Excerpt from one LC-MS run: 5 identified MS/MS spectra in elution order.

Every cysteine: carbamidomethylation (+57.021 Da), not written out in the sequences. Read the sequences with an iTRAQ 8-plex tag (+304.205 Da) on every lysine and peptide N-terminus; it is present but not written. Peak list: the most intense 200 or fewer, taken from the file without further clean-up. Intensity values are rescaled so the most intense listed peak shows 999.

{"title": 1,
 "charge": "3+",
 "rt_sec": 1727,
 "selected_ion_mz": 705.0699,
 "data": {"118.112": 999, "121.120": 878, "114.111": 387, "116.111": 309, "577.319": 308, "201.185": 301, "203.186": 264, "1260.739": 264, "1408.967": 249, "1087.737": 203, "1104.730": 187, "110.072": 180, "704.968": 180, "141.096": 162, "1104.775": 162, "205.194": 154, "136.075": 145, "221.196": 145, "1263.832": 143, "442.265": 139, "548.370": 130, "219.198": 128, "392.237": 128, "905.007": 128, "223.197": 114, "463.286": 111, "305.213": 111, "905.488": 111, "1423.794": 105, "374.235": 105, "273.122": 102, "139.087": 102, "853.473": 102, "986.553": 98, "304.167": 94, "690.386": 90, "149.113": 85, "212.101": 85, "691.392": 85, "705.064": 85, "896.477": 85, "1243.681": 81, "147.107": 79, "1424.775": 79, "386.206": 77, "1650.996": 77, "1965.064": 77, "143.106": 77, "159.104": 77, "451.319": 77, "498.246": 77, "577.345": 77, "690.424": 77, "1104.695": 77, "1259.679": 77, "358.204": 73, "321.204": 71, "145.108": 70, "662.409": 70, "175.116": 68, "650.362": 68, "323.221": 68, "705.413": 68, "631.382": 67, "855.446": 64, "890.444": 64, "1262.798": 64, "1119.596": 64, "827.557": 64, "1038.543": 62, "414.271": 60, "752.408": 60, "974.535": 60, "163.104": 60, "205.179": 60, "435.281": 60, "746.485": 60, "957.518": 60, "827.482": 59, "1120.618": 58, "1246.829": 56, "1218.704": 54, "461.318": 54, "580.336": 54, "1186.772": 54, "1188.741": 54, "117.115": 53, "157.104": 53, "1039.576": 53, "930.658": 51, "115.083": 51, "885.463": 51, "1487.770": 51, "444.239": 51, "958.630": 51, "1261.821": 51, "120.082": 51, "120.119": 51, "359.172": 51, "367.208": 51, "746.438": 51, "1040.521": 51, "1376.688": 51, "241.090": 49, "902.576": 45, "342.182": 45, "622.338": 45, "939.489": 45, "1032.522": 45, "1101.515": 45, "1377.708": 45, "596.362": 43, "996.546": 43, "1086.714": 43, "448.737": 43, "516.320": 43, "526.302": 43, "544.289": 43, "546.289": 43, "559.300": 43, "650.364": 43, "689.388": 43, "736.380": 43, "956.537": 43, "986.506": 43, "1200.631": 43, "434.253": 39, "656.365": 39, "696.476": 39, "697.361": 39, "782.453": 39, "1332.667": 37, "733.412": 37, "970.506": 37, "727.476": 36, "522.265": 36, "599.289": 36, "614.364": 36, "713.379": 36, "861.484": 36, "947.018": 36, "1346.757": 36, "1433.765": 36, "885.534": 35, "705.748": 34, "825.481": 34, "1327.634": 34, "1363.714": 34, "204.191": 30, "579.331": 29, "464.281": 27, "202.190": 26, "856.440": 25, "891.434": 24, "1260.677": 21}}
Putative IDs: {"SANIYPNFRPTPK": "99%"}
Molecular formula: C83[13C]14H153N25[15N]2O25
Matched intensity: 32%
From protein: NADH dehydrogenase [ubiquinone] 1 beta subcomplex subunit 4 (NDUFB4, A0ABI7YHT9)
Species: Felis catus
Annotated peaks: 451.319 -> y1 | 548.370 -> y2 | 746.485 -> y4 | 902.576 -> y5 | 1260.739 -> y8 | 1423.794 -> y9 | 861.484 -> y12++ | 392.237 -> b1 | 463.286 -> b2 | 577.319 -> b3 | 853.473 -> b5 | 885.534 -> y5-NH3 | 516.320 -> y6-H2O++ | 435.281 -> a2 | 825.481 -> a5 | 136.075 -> immonium Y | 305.213 -> whole tag | 114.111 -> tag reporter | 116.111 -> tag reporter | 117.115 -> tag reporter | 118.112 -> tag reporter | 120.119 -> tag reporter | 121.120 -> tag reporter

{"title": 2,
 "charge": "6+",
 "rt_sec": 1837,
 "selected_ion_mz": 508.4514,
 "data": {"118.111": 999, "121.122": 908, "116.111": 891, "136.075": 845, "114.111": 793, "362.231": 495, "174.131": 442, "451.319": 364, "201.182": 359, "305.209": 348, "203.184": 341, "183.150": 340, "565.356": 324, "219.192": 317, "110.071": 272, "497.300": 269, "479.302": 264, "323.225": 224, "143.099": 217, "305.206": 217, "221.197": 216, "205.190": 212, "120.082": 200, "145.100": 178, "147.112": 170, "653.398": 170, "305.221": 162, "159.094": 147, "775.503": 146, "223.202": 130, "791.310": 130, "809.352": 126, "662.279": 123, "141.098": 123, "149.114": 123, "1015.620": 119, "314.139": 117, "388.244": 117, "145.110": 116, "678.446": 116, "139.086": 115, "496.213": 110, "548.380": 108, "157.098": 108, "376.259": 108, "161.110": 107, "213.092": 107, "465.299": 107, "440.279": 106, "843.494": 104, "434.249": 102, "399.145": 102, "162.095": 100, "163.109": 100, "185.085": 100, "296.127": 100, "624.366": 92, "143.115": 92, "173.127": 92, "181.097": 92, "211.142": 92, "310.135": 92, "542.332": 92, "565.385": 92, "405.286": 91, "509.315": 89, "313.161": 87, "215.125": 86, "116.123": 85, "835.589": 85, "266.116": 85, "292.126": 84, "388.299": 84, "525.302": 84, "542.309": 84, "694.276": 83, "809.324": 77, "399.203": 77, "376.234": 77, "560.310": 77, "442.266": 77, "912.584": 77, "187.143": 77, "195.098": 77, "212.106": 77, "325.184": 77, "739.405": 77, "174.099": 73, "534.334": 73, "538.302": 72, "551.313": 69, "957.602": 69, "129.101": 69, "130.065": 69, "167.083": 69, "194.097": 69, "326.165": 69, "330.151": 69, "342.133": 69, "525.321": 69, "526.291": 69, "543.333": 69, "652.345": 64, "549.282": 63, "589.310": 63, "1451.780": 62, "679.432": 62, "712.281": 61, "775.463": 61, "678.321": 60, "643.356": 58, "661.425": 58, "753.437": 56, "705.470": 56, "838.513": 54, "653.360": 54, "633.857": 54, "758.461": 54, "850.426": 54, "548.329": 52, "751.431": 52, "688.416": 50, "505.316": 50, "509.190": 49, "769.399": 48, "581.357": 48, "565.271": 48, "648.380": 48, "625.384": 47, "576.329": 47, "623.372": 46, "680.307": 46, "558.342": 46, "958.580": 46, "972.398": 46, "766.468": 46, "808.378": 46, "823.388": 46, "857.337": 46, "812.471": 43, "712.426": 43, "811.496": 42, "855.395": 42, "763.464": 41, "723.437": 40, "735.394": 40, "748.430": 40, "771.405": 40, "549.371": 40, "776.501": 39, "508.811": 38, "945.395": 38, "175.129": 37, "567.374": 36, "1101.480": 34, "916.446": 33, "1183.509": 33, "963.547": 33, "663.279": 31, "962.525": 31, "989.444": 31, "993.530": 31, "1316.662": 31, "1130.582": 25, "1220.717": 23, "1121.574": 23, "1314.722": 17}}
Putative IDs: {"GYKPPDEGPSEYQTIPLNK": "90%"}
Molecular formula: C117[13C]21H217N32[15N]3O41
Matched intensity: 34%
From protein: MPN domain-containing protein (COPS5, A0ABI7WDK5)
Species: Felis catus
Annotated peaks: 451.319 -> y1 | 565.356 -> y2 | 678.446 -> y3 | 775.503 -> y4 | 362.231 -> b1 | 525.302 -> b2 | 957.602 -> b3 | 479.302 -> b3++ | 633.857 -> b6++ | 548.329 -> y2-NH3 | 661.425 -> y3-NH3 | 758.461 -> y4-NH3 | 497.300 -> a2 | 342.133 -> int. PDE | 136.075 -> immonium Y | 114.111 -> tag reporter | 116.111 -> tag reporter | 118.111 -> tag reporter | 121.122 -> tag reporter | 776.501 -> y4 13C

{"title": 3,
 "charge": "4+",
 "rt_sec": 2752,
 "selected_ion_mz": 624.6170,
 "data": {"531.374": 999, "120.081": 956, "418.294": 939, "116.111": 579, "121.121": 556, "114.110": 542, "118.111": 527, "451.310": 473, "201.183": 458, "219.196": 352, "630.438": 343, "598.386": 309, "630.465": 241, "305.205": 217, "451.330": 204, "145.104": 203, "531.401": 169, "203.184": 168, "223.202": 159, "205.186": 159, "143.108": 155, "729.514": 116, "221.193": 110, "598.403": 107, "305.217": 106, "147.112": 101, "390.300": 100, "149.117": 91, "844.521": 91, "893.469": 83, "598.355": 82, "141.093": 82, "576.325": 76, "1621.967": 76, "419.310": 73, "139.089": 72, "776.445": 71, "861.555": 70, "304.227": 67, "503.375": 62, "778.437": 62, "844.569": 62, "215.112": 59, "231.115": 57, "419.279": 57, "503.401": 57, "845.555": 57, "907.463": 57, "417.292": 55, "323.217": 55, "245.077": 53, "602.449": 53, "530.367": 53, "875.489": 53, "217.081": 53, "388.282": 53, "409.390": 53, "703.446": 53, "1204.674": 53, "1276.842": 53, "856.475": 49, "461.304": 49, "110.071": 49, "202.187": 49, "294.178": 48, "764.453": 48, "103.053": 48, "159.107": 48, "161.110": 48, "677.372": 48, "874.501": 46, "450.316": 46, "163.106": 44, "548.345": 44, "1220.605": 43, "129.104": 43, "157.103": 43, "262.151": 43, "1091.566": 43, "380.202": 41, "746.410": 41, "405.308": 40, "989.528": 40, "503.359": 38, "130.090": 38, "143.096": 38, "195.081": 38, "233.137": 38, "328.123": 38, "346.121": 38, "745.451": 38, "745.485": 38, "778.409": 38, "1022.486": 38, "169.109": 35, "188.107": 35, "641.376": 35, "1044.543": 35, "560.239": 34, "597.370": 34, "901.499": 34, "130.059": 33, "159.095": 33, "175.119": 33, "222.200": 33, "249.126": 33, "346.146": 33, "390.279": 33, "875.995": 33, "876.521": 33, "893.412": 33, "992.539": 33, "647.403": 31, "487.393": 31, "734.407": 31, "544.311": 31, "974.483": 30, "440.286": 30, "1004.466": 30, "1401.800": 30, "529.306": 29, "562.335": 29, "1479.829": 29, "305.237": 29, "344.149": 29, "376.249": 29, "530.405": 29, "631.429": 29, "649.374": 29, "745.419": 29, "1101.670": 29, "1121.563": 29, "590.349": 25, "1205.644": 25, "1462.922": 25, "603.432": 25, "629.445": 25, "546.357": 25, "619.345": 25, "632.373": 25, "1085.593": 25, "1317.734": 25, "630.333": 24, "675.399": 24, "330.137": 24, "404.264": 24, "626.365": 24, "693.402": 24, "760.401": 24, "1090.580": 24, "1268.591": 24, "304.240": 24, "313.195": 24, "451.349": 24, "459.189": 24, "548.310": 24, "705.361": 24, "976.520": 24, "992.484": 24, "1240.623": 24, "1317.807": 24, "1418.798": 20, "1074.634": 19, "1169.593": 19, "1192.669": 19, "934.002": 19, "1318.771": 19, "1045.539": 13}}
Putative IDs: {"LLVVDKETDEFFK": "99%"}
Molecular formula: C95[13C]21H187N24[15N]3O32
Matched intensity: 41%
From protein: Na(+)/H(+) exchange regulatory cofactor NHE-RF (SLC9A3R1, A0ABI8AF27)
Species: Felis catus
Annotated peaks: 451.310 -> y1 | 598.386 -> y2 | 745.451 -> y3 | 874.501 -> y4 | 989.528 -> y5 | 1090.580 -> y6 | 693.402 -> y12+++ | 418.294 -> b1 | 531.374 -> b2 | 630.438 -> b3 | 729.514 -> b4 | 1276.842 -> b6 | 703.446 -> b7++ | 1621.967 -> b9 | 856.475 -> y4-H2O | 390.300 -> a1 | 503.375 -> a2 | 602.449 -> a3 | 346.121 -> int. ETD | 647.403 -> int. VDK | 677.372 -> int. DKE | 776.445 -> int. VDKE | 114.110 -> tag reporter | 116.111 -> tag reporter | 118.111 -> tag reporter | 121.121 -> tag reporter

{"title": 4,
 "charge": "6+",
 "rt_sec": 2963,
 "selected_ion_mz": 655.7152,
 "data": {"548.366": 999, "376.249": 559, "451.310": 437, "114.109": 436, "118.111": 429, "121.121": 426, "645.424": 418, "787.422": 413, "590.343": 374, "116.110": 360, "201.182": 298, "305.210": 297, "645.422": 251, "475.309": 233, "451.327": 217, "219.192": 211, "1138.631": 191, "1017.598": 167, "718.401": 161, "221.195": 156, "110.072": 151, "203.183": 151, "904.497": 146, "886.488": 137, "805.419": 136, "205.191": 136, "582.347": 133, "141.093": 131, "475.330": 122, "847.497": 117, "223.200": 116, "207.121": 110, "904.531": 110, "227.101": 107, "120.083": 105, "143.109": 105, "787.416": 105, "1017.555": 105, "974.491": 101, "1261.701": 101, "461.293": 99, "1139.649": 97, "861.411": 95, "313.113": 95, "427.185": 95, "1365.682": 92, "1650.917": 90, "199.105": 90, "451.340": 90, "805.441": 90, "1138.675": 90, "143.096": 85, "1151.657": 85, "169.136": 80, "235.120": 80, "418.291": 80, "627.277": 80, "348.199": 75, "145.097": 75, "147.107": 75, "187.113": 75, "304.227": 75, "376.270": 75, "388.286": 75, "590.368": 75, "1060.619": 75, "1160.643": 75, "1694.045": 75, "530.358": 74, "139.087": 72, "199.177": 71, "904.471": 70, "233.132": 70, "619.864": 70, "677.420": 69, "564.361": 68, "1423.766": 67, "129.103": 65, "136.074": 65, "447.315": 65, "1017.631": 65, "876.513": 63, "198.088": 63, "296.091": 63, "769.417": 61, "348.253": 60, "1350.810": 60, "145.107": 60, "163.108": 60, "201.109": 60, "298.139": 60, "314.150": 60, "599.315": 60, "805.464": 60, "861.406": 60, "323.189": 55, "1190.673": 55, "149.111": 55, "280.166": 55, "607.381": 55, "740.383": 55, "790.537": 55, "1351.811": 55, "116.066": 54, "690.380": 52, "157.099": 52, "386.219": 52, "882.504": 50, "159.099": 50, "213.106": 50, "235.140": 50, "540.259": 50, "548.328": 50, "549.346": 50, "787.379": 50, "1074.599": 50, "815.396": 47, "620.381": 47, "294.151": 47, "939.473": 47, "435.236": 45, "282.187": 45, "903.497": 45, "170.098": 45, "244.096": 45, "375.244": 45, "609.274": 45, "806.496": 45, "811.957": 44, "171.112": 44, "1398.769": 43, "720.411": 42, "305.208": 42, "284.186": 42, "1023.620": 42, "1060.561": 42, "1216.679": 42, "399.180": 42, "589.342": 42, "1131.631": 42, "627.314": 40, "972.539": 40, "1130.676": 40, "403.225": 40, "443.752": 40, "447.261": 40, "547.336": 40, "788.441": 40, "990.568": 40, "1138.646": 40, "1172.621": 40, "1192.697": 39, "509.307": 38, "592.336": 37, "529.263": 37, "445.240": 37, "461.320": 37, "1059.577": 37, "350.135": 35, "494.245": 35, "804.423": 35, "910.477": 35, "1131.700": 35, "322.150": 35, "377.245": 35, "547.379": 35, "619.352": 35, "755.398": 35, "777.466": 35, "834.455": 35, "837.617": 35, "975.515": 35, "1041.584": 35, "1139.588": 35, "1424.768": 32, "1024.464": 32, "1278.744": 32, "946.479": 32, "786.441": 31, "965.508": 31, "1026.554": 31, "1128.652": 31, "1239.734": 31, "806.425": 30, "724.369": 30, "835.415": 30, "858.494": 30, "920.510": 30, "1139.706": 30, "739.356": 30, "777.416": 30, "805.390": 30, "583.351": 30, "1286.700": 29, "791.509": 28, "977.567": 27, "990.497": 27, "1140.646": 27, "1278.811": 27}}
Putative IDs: {"AVDQSVLLMKPEAELSPHLVYELLPPK": "99%"}
Molecular formula: C160[13C]21H298N41[15N]3O49S
Matched intensity: 43%
From protein: Pregnancy zone protein-like (PZP, A0ABI7YCX2)
Species: Felis catus
Annotated peaks: 451.310 -> y1 | 548.366 -> y2 | 645.424 -> y3 | 582.347 -> y7++ | 805.464 -> y11++ | 376.249 -> b1 | 475.309 -> b2 | 590.343 -> b3 | 718.401 -> b4 | 805.441 -> b5 | 904.497 -> b6 | 1017.598 -> b7 | 1130.676 -> b8 | 1261.701 -> b9 | 1694.045 -> b10 | 847.497 -> b10++ | 1060.619 -> b14++ | 1160.643 -> b16++ | 530.358 -> y2-H2O | 787.422 -> b5-H2O | 886.488 -> b6-H2O | 1151.657 -> b16-H2O++ | 348.253 -> a1 | 447.315 -> a2 | 199.105 -> int. PE-CO | 227.101 -> int. PE | 298.139 -> int. PEA | 322.150 -> int. SPH | 348.199 -> int. PHL | 540.259 -> int. PEAEL | 110.072 -> immonium H | 136.074 -> immonium Y | 305.210 -> whole tag | 114.109 -> tag reporter | 116.110 -> tag reporter | 118.111 -> tag reporter | 121.121 -> tag reporter

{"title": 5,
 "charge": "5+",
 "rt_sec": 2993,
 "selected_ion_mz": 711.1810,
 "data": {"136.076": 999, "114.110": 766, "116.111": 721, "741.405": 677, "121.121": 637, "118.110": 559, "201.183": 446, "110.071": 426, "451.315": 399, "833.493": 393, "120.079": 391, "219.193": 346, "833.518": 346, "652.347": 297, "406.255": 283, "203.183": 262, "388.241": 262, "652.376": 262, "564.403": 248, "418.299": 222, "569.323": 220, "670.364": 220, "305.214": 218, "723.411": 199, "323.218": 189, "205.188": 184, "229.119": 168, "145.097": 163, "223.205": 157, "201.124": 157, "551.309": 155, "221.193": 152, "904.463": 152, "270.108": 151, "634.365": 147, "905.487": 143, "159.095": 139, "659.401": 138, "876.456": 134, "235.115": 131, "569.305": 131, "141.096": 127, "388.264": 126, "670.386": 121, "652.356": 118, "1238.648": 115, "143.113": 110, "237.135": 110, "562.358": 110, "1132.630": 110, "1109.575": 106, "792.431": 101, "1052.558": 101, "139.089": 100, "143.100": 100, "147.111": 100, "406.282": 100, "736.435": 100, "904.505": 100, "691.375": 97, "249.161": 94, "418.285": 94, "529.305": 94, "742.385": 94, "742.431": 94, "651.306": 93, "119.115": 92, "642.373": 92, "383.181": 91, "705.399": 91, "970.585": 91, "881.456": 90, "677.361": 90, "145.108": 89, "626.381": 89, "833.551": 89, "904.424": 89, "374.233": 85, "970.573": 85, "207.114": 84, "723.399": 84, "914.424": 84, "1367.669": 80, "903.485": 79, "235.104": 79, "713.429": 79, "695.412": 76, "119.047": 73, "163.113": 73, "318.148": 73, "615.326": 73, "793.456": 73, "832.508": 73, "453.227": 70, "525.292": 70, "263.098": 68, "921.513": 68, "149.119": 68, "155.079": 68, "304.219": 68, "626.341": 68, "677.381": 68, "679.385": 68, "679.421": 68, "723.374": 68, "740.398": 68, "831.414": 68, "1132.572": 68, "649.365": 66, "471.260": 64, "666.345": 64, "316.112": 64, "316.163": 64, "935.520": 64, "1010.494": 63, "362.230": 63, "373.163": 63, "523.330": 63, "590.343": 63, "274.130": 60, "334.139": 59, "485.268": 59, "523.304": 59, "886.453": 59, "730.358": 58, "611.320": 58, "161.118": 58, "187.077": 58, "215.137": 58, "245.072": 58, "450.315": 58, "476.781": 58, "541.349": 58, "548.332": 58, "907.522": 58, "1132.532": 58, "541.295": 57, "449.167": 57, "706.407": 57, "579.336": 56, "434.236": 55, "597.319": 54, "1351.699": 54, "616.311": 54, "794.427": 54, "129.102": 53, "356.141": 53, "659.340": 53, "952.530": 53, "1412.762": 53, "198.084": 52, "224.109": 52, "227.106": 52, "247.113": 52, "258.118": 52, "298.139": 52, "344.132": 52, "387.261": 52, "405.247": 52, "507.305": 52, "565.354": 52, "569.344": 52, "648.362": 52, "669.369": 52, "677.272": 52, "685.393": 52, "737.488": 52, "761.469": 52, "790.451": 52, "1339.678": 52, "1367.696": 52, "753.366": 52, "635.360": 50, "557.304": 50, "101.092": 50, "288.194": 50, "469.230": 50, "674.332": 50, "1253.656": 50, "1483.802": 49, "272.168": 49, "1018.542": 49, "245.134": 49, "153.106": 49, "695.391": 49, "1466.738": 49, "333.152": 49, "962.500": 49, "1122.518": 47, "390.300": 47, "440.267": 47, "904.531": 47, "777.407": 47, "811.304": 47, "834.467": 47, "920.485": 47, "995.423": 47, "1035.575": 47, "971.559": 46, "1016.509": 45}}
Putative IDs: {"TYTAYLDLEKDFADEVVHPGDLK": "90%"}
Molecular formula: C141[13C]21H251N36[15N]3O49
Matched intensity: 36%
From protein: Tyrosine--tRNA ligase (YARS1, A0ABI8AN20)
Species: Felis catus
Annotated peaks: 451.315 -> y1 | 564.403 -> y2 | 679.421 -> y3 | 736.435 -> y4 | 833.493 -> y5 | 970.573 -> y6 | 649.365 -> y9++ | 1412.762 -> y10 | 1483.802 -> y11 | 406.255 -> b1 | 569.323 -> b2 | 670.364 -> b3 | 741.405 -> b4 | 904.463 -> b5 | 1132.572 -> b7 | 952.530 -> y6-H2O | 476.781 -> y6-H2O++ | 1466.738 -> y11-NH3 | 551.309 -> b2-H2O | 652.356 -> b3-H2O | 723.399 -> b4-H2O | 886.453 -> b5-H2O | 1351.699 -> b18-NH3++ | 642.373 -> a3 | 270.108 -> int. PGD | 316.112 -> int. ADE | 334.139 -> int. DFA | 790.451 -> int. DLEK | 110.071 -> immonium H | 136.076 -> immonium Y | 114.110 -> tag reporter | 116.111 -> tag reporter | 118.110 -> tag reporter | 119.115 -> tag reporter | 121.121 -> tag reporter

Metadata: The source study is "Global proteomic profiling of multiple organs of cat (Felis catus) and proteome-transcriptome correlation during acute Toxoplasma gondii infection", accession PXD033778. The sample is from Felis catus. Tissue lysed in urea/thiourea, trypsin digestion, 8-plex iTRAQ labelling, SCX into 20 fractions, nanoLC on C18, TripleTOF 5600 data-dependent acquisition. Proteins were subjected to digestion with trypsin. The mass spectrometer was TripleTOF 5600.